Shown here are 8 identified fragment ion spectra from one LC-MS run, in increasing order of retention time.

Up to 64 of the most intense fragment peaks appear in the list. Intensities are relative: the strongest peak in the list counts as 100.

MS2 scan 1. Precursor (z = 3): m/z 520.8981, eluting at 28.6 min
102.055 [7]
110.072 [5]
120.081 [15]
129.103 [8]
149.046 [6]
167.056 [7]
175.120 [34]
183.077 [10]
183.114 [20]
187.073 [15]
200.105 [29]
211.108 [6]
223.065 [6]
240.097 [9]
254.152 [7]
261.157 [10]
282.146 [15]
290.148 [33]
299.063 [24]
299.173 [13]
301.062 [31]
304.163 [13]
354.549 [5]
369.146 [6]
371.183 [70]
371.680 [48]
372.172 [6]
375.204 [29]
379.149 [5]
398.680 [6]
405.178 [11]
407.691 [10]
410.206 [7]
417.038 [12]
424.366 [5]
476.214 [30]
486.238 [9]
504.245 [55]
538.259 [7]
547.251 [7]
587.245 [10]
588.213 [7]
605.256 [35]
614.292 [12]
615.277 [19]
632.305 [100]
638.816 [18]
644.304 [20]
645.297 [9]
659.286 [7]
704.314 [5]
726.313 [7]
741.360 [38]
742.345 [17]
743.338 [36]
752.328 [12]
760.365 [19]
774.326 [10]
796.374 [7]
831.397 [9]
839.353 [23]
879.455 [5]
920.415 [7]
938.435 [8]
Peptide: ENNQHVSFEADDR
Probability correct: 99%
Elemental formula: C63H93N21O26; Backbone bonds with an ion: 8 of 12; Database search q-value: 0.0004; Measured neutral mass: 1559.672 Da
Marked peaks: y1 (175.120), y2 (290.148), y3 (405.178), y4 (476.214), y5 (605.256), y6 (752.328), y7 (839.353), y8 (938.435), y5-H2O (587.245), y8-H2O (920.415), b6-H2O (704.314), a1 (102.055), Imm-H (110.072), Imm-F (120.081)

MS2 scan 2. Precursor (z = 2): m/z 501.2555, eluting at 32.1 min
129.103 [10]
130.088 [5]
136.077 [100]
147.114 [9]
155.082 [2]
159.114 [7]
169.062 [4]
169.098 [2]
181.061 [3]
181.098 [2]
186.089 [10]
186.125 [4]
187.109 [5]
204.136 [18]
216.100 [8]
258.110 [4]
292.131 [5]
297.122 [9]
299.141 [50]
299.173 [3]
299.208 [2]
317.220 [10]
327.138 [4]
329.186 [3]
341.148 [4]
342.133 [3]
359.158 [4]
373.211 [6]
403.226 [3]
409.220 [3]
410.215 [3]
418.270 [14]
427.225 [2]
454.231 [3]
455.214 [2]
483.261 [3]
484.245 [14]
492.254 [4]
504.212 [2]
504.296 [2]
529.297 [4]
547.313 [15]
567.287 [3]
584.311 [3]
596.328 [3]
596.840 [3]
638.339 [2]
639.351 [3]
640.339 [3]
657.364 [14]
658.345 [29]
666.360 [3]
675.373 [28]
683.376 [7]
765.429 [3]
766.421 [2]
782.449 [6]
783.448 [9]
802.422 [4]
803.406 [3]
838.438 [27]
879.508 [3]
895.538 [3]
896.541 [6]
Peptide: YYQETLGK
Probability correct: 99%
Elemental formula: C46H68N10O15; Backbone bonds with an ion: 7 of 7; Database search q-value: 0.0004; Measured neutral mass: 1000.496 Da
Marked peaks: y1 (147.114), y2 (204.136), y3 (317.220), y4 (418.270), y5 (547.313), y6 (675.373), y7 (838.438), b2 (327.138), y1-H2O (129.103), y1-NH3 (130.088), y2-H2O (186.125), y2-NH3 (187.109), y3-H2O (299.208), y5-H2O (529.297), y6-H2O (657.364), y6-NH3 (658.345), y6-H2O²⁺ (329.186), a2 (299.141), parent-H2O²⁺ (492.254), int. QE (258.110), int. YQ (292.131), int. QET-H2O (341.148), int. QET (359.158), Imm-Y (136.077)

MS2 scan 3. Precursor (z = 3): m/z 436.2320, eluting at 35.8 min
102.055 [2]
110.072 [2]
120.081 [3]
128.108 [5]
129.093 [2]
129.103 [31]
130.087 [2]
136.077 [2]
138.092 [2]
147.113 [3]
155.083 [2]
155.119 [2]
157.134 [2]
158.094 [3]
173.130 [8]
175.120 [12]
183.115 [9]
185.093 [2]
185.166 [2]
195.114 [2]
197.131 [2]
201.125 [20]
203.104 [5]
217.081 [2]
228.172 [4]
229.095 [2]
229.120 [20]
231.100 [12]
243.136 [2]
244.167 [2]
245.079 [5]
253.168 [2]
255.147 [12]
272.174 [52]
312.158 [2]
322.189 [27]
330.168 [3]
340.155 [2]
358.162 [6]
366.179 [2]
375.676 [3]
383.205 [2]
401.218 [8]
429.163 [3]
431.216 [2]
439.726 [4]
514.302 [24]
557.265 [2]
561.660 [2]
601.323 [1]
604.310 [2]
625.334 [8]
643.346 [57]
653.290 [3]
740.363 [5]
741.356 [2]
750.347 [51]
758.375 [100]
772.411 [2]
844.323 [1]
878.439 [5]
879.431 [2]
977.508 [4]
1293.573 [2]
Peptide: VTEVKPSEDFR
Probability correct: 99%
Elemental formula: C57H91N15O20; Backbone bonds with an ion: 8 of 10; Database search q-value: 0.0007; Measured neutral mass: 1305.674 Da
Marked peaks: y1 (175.120), y2 (322.189), y5 (653.290), y6 (750.347), y6²⁺ (375.676), y7 (878.439), y7²⁺ (439.726), y8 (977.508), y10²⁺ (604.310), b2 (201.125), b3 (330.168), y1-NH3 (158.094), y7-NH3²⁺ (431.216), b2-H2O (183.115), b3-H2O (312.158), a2 (173.130), int. PSED (429.163), Imm-E (102.055), Imm-F (120.081)
Likely interfering peptide: IDELEPR (2+), giving b2 (229.120), y2 (272.174), b3 (358.162), y3 (401.218), y4 (514.302), y5 (643.346), y6 (758.375)

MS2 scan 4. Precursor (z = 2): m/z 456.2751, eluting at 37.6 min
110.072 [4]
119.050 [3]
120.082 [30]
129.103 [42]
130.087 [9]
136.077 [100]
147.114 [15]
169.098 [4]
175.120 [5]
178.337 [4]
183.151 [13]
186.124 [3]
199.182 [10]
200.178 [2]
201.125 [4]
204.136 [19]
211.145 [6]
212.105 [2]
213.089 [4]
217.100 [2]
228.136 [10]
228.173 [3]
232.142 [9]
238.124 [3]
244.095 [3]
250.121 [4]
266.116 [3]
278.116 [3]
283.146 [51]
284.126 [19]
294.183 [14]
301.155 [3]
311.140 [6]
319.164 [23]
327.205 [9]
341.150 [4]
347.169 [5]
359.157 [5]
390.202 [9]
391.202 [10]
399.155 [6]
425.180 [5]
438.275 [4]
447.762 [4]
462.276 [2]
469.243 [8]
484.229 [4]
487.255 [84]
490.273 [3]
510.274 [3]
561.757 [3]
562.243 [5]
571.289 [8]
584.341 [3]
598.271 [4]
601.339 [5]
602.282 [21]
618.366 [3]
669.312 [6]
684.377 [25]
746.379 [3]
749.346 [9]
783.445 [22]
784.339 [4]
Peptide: KVLNYFK
Probability correct: 99%
Elemental formula: C45H70N10O10; Backbone bonds with an ion: 5 of 6; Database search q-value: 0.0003; Measured neutral mass: 910.536 Da
Marked peaks: y1 (147.114), y2 (294.183), y4 (571.289), y5 (684.377), y6 (783.445), b2 (228.173), b5 (618.366), y1-H2O (129.103), y1-NH3 (130.087), b2-NH3 (211.145), b4-NH3 (438.275), b5-NH3 (601.339), a2 (200.178), parent-NH3²⁺ (447.762), int. VLN (327.205), int. LNY (391.202), int. VLNY (490.273), Imm-F (120.082), Imm-Y (136.077)

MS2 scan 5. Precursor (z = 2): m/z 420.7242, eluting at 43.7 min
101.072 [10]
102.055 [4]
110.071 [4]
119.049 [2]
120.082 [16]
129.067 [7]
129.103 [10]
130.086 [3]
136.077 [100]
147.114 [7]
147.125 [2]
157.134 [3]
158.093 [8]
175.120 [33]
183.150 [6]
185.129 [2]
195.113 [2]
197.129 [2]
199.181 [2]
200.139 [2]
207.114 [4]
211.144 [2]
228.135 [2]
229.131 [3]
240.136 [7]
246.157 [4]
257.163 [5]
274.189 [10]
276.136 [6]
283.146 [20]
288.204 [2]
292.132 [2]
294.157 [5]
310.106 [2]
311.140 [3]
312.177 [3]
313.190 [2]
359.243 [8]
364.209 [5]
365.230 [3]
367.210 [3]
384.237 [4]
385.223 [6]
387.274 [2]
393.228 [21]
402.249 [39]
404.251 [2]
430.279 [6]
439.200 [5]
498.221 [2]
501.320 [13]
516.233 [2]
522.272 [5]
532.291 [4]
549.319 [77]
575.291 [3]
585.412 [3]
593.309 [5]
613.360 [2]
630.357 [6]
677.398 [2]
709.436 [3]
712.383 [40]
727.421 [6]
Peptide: GAYFQVR
Probability correct: 99%
Elemental formula: C39H57N11O10; Backbone bonds with an ion: 5 of 6; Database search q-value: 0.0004; Measured neutral mass: 839.434 Da
Marked peaks: y1 (175.120), y2 (274.189), y3 (402.249), y4 (549.319), y5 (712.383), b2 (129.067), b3 (292.132), b4 (439.200), y1-NH3 (158.093), y2-NH3 (257.163), y3-H2O (384.237), y3-NH3 (385.223), y4-NH3 (532.291), a2 (101.072), int. QV-CO (200.139), int. QV (228.135), int. FQ (276.136), int. YF-CO (283.146), int. YF (311.140), Imm-F (120.082), Imm-Y (136.077)

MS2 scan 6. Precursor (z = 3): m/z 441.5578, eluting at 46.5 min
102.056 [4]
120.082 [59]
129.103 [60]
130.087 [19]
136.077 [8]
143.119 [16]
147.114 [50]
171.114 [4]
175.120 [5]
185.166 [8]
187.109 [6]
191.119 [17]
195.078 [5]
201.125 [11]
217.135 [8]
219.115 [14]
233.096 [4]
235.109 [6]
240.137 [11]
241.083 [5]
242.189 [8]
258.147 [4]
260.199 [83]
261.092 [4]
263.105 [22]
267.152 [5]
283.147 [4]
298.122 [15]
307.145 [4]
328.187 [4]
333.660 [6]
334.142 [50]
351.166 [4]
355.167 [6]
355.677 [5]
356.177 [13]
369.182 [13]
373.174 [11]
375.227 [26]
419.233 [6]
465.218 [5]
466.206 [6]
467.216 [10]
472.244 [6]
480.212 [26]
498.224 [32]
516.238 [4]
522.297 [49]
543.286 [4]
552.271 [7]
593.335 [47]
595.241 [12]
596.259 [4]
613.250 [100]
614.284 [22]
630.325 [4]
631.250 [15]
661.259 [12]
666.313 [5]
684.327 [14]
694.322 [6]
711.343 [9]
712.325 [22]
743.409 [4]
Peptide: EEKEDVAFDIK
Probability correct: 99%
Elemental formula: C58H91N13O22; Backbone bonds with an ion: 6 of 10; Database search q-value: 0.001; Measured neutral mass: 1321.652 Da
Marked peaks: y1 (147.114), y2 (260.199), y3 (375.227), y4 (522.297), y5 (593.335), b4 (516.238), y1-H2O (129.103), y1-NH3 (130.087), y2-H2O (242.189), b2-H2O (241.083), b3-H2O (369.182), b4-H2O (498.224), b5-H2O (613.250), b6-H2O (712.325), b8-NH3²⁺ (466.206), a1 (102.056), int. VA-CO (143.119), int. VA (171.114), int. AF-CO (191.119), int. AF (219.115), int. FD-CO (235.109), int. EK-H2O (240.137), int. EK (258.147), int. FD (263.105), int. AFD (334.142), int. KED (373.174), int. KEDV (472.244), Imm-F (120.082)

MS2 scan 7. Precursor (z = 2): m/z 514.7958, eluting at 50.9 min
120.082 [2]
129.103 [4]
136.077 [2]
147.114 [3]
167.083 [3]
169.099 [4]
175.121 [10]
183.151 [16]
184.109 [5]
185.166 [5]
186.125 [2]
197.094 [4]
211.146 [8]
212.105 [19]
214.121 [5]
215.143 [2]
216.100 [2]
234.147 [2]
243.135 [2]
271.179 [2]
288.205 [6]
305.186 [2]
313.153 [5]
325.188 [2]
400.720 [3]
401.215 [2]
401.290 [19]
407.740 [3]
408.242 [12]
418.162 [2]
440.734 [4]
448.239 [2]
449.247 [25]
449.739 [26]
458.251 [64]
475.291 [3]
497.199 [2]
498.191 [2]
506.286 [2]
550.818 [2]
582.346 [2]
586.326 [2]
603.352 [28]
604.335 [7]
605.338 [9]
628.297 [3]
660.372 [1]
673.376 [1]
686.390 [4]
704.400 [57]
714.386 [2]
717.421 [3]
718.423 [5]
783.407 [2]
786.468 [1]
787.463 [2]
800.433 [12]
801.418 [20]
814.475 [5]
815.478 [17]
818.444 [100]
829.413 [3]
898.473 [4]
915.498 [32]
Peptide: LPNTSDIIR
Probability correct: 99%
Elemental formula: C44H77N13O15; Backbone bonds with an ion: 7 of 8; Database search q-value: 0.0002; Measured neutral mass: 1027.577 Da
Marked peaks: y1 (175.121), y2 (288.205), y3 (401.290), y5 (603.352), y6 (704.400), y7 (818.444), y8 (915.498), y8²⁺ (458.251), b2 (211.146), b3 (325.188), b6 (628.297), y2-NH3 (271.179), y5-NH3 (586.326), y6-H2O (686.390), y7-H2O (800.433), y7-NH3 (801.418), y7-H2O²⁺ (400.720), y7-NH3²⁺ (401.215), y8-NH3 (898.473), y8-H2O²⁺ (449.247), y8-NH3²⁺ (449.739), a2 (183.151), parent-NH3²⁺ (506.286), int. PN-CO (184.109), int. PN (212.105), int. NT (216.100), int. PNT (313.153), int. NTSD (418.162)

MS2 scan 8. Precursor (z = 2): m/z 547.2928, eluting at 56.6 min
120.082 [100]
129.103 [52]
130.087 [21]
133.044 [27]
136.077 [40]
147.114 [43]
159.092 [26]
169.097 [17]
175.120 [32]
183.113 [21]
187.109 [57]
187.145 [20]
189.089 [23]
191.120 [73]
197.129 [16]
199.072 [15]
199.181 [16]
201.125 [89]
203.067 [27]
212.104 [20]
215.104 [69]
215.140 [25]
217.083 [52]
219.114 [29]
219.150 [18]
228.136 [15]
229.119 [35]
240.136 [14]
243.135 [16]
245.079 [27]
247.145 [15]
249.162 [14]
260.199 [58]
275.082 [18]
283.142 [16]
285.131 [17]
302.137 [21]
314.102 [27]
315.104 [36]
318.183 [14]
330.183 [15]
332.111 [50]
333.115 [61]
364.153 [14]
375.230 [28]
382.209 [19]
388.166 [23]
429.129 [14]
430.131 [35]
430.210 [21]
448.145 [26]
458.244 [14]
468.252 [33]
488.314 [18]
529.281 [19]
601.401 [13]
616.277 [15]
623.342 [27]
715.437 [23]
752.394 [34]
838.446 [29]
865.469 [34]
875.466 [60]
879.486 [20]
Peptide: AFC[Carbamidomethyl]NLIDIK
Probability correct: 99%
Elemental formula: C49H80N12O14S; Backbone bonds with an ion: 7 of 8; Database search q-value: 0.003; Measured neutral mass: 1092.571 Da
Marked peaks: y1 (147.114), y2 (260.199), y3 (375.230), y4 (488.314), y5 (601.401), y6 (715.437), y7 (875.466), b2 (219.114), y1-H2O (129.103), y1-NH3 (130.087), a2 (191.120), int. C[Carbamidomethyl]NL (388.166), Imm-F (120.082), Imm-C(cam) (133.044)

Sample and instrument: Cleavage enzyme: trypsin. Spectra from Orbitrap Fusion Lumos, fragmentation method HCD.